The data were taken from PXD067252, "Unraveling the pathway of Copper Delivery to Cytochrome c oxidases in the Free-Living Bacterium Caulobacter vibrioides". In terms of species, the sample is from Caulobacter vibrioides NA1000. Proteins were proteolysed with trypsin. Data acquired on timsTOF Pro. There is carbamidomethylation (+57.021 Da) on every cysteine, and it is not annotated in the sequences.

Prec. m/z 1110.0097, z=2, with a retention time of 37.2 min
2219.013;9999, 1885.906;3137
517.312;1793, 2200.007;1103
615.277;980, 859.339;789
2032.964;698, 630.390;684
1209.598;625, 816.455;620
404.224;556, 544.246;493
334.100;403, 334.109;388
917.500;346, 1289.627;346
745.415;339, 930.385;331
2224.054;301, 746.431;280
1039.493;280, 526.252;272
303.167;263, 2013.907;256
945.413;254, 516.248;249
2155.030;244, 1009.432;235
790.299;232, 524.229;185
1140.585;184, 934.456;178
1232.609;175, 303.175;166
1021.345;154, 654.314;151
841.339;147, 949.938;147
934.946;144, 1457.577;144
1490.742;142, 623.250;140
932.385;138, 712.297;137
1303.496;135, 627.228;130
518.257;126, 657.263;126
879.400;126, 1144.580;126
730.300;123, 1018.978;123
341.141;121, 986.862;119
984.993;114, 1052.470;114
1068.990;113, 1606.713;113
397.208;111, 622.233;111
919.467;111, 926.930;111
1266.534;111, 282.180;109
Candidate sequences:
1. DAM(ox)PIADEAGDEATADLLTQR - 99%
Calculated mass: 2218.0060 Da; Backbone bonds with an ion: 15 of 20; Protein match: Non-specific DNA-binding protein Dps/iron-binding ferritin-like antioxidant protein/ferroxidase (CCNA_02966, A0A0H3CBW7); Taxon: Caulobacter vibrioides; Observed mass: 2218.005 Da; Residues the ladder does not order: D1-A2, P4-I5, D11-A13, Q20-R21
Ion assignments: 282.180 -> int(PIA) | 303.175 -> y2 | 334.109 -> b3 | 397.208 -> int(PIAD) | 404.224 -> y3 | 516.248 -> a5 | 517.312 -> y4 | 526.252 -> int(PIADE) | 544.246 -> b5 | 615.277 -> b6 | 630.390 -> y5 | 712.297 -> b7-H2O | 730.300 -> b7 | 745.415 -> y6 | 816.455 -> y7 | 841.339 -> b8-H2O | 859.339 -> b8 | 917.500 -> y8 | 930.385 -> b9 | 934.456 -> y18-H2O^2 | 934.946 -> y18-NH3^2 | 1232.609 -> y11 | 1289.627 -> y12 | 1885.906 -> y18 | 2032.964 -> y19 | 2219.013 -> precursor